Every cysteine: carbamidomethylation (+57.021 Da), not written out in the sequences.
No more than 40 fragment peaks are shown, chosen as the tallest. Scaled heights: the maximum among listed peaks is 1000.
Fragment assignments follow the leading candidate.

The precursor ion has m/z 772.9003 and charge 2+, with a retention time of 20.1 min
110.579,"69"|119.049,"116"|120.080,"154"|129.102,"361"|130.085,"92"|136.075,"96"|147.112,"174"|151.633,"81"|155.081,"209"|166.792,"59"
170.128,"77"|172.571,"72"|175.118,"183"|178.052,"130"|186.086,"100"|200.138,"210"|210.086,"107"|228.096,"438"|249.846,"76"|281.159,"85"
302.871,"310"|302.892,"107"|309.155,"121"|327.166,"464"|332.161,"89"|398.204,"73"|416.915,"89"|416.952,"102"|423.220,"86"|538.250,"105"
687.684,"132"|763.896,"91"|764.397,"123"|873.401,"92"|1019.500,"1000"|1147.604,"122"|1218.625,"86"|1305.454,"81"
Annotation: {"147.112": "y1+ +K", "423.220": "y3+ +FE", "538.250": "y4+ +D", "1019.500": "y9+", "1147.604": "y10+ +K", "1218.625": "y11+ +A", "228.096": "b2+ +[Acetyl]-AN", "327.166": "b3+ +V", "398.204": "b4+ +A", "129.102": "y1-H2O+", "130.085": "y1-NH3+", "210.086": "b2-H2O+", "309.155": "b3-H2O+", "763.896": "prec-H2O++", "764.397": "prec-NH3++", "155.081": "int PG", "200.138": "int AK", "120.080": "imm(F)"}
Top candidate: [Acetyl]-ANVAKPGLVDDFEK
Chance of being right: 85%
Mods: acetylation on the N-terminus; Chemical formula: C69H109N17O23; Calculated mass: 1543.7882 Da; Precursor mass error: -1.4 ppm; Matched intensity: 65%; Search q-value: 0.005; Protein match: ATP synthase peripheral stalk subunit d, mitochondrial (Atp5pd, Q9DCX2); Residues: 59-72; Neutral mass: 1543.786 Da

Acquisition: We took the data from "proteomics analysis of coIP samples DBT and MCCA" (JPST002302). The sample originates from Mus musculus. Sample details: genotype: wild type; treatment: anti-DBT antibody pull-down. Protease for the digest: trypsin. Which instrument and fragmentation? Q Exactive and HCD.